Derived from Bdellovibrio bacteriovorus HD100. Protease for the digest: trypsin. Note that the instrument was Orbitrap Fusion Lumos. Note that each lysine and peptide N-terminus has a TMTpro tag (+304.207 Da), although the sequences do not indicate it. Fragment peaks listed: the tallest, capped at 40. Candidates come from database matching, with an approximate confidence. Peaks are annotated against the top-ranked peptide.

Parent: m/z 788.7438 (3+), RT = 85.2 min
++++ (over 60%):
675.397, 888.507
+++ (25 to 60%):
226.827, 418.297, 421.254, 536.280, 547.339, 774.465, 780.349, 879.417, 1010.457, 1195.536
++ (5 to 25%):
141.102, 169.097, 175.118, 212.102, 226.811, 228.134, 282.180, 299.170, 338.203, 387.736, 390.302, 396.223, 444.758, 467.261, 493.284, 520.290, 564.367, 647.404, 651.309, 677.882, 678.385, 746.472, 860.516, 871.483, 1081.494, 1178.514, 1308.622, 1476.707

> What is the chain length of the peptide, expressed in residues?
A total of 18 residues.

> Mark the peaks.
y1 (175.118), y3 (421.254), y4 (536.280), y5 (651.309), y6 (780.349), y7 (879.417), y8 (1010.457), y9 (1081.494), y10 (1195.536), y11 (1308.622), y13 (1476.707), b1 (418.297), b2 (547.339), b3 (675.397), b4 (774.465), b5 (888.507), y10-NH3 (1178.514), b5-NH3 (871.483), a1 (390.302), a3 (647.404), a4 (746.472), a5 (860.516), int. PA-CO (141.102), int. PA (169.097), int. NP (212.102), int. QV (228.134), int. PAL (282.180), int. ALN (299.170), int. NPAL (396.223), int. PALNA (467.261)

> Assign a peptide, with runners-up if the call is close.
- IEQVNPALNAMVEDDFVR 99%

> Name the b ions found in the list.
b1, b2, b3, b4 and b5.

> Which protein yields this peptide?
Putative amidase (Bd2708, Q6MJR1), residues 34 to 51.

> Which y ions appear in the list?
y1, y3, y4, y5, y6, y7, y8, y9, y10, y11 and y13.